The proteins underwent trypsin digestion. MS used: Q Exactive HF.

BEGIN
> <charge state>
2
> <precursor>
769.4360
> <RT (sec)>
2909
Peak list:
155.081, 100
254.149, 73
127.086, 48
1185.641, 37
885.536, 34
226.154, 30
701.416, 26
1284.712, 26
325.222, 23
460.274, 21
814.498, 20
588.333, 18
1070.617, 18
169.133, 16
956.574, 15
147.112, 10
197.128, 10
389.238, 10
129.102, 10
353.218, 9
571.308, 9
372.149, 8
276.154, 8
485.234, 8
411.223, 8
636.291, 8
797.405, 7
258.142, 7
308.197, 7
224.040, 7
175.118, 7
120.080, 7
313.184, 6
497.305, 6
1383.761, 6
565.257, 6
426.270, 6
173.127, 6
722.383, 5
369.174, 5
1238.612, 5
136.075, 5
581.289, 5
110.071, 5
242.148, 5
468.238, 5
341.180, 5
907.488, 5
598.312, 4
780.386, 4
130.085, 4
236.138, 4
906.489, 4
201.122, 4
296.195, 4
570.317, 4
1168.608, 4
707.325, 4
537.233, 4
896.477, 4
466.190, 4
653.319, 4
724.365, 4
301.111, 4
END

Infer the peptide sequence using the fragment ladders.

Precursor m/z = 769.4360, charge = 2+, neutral mass = 1536.857 Da.

In the y series, reading runs from the C-terminus and begins at water plus a proton (19.018):
y1 147.112: +128.094 = K
y2 276.154: +129.042 = E
y3 389.238: +113.084 = L/I
y4 460.274: +71.036 = A
y5 588.333: +128.059 = Q
y6 701.416: +113.083 = L/I
y7 814.498: +113.082 = L/I
y8 885.536: +71.038 = A
y9 956.574: +71.038 = A
y10 1070.617: +114.043 = N
y11 1185.641: +115.024 = D
y12 1284.712: +99.071 = V
y13 1383.761: +99.049 = V
Last y ion to MH+: 154.10 = a gap (residues unknown)

b series | from N-terminus | start H+ (1.007):
b2 155.081: +154.074 = tentatively G + P, order unknown
b3 254.149: +99.068 = V
b4 353.218: +99.069 = V
b5 468.238: +115.020 = D
b7 653.319: +185.081 = tentatively A + N, or G + Q, order unknown
b8 724.365: +71.046 = A

Reading, N- to C-terminus: <gap 154.074>VVDNAALLQALEK (unresolved stretches are given as masses). Read L as L or I.

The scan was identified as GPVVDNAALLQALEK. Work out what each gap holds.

154.074 Da is GP, whose residues add up to 154.074.
The whole peptide comes to 1536.851 Da, against 1536.857 measured.

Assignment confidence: 99%
Fragment ions:
  155.08 b2
  254.15 b3
  127.09 a2
  1185.64 y11
  885.54 y8
  226.15 a3
  701.42 y6
  1284.71 y12
  325.22 a4
  460.27 y4
  814.50 y7
  588.33 y5
  1070.62 y10
  169.13 internal-PV-CO
  956.57 y9
  147.11 y1
  197.13 internal-PV
  389.24 y3
  129.10 y1-H2O
  353.22 b4
  571.31 y5-NH3
  372.15 internal-DNAA
  276.15 y2
  411.22 internal-PVVD
  636.29 b7-NH3
  258.14 y2-H2O
  313.18 internal-LQA
  1383.76 y13
  565.26 b6-NH3
  426.27 internal-ALLQ
  242.15 internal-LQ
  468.24 b5
  130.09 y1-NH3
  236.14 b3-H2O
  296.20 internal-PVV
  570.32 y5-H2O
  1168.61 y11-NH3
  707.33 b8-NH3
  653.32 b7
  724.37 b8
  301.11 internal-DNA